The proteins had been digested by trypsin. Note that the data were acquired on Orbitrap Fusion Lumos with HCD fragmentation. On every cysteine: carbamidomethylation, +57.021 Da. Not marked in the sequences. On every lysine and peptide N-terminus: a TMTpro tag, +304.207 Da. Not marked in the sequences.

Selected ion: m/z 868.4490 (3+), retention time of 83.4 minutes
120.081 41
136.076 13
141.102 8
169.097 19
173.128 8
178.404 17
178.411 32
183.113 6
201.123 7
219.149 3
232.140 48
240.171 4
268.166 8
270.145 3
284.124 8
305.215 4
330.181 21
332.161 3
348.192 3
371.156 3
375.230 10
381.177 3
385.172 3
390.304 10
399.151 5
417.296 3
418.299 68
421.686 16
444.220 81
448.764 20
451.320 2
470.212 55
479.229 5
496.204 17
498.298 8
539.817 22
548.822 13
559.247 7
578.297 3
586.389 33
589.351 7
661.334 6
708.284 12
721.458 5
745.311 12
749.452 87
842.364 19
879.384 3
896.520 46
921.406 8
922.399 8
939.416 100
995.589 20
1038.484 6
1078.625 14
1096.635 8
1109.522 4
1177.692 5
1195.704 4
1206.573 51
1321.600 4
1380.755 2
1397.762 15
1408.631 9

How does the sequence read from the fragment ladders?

The neutral mass is 2602.325 Da for the 3+ precursor at m/z 868.4490.

y series, C-terminal residue first, counted from water plus a proton (19.018):
y2 232.140: +213.122 = a gap that may be G + R, or N + V (this step gives no order)
y4 444.220: +212.080 = a gap that may be D + P (this step gives no order)
y5 559.247: +115.027 = D
y? 745.311: +186.064 = a gap that may be W, or A + D, or E + G (this step gives no order)
y? 842.364: +97.053 = P
y? 939.416: +97.052 = P
y? 1038.484: +99.068 = V
y? 1109.522: +71.038 = A
y? 1206.573: +97.051 = P
y? 1321.600: +115.027 = D
y? 1408.631: +87.031 = S
MH+ - last y ion: 1194.70 = a gap of unknown composition

Reading from the N-terminal end, the b series starts at a proton (1.007):
b1 418.299: +417.292 = L/I with the terminal +304.21
b3 586.389: +168.090 = a gap that may be A + P (this step gives no order)
b4 749.452: +163.063 = Y
b5 896.520: +147.068 = F
b6 995.589: +99.069 = V
b7 1096.635: +101.046 = T
b8 1195.704: +99.069 = V
b10 1397.762: +202.058 = a gap that may be A + M, or D + S (this step gives no order)

Sequence with mass gaps: L(168.090 Da)YFVTVSDPAVPP(186.064 Da)D(212.080 Da)(213.122 Da). I and L are not distinguished.

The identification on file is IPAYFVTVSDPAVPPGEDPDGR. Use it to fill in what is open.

The gap of 168.090 is PA, calculated 168.090.
The gap of 186.064 is GE, calculated 186.064.
The gap of 212.080 is PD, calculated 212.080.
The gap of 213.122 is GR, calculated 213.123.
Calculated mass 2602.324 Da; observed 2602.325 Da.

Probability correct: 0.99
Assigned peaks: 232.140 y2, 444.220 y4, 559.247 y5, 745.311 y7, 842.364 y8, 421.686 y8²⁺, 939.416 y9, 470.212 y9²⁺, 1038.484 y10, 1109.522 y11, 1206.573 y12, 1321.600 y13, 1408.631 y14, 418.299 b1, 586.389 b3, 749.452 b4, 896.520 b5, 995.589 b6, 1096.635 b7, 1195.704 b8, 1397.762 b10, 921.406 y9-H2O, 1078.625 b7-H2O, 1177.692 b8-H2O, 390.304 a1, 721.458 a4, 141.102 internal-PA-CO, 169.097 internal-PA, 173.128 internal-VT-CO, 183.113 internal-VT-H2O, 201.123 internal-VT, 268.166 internal-PAV, 284.124 internal-DPA, 330.181 internal-FVT-H2O, 332.161 internal-PAY, 348.192 internal-FVT, 371.156 internal-SDPA, 381.177 internal-PPGE, 399.151 internal-PGED, 479.229 internal-PAYF, 496.204 internal-PPGED, 578.297 internal-PAYFV, 120.081 imm F, 136.076 imm Y, 305.215 tag ion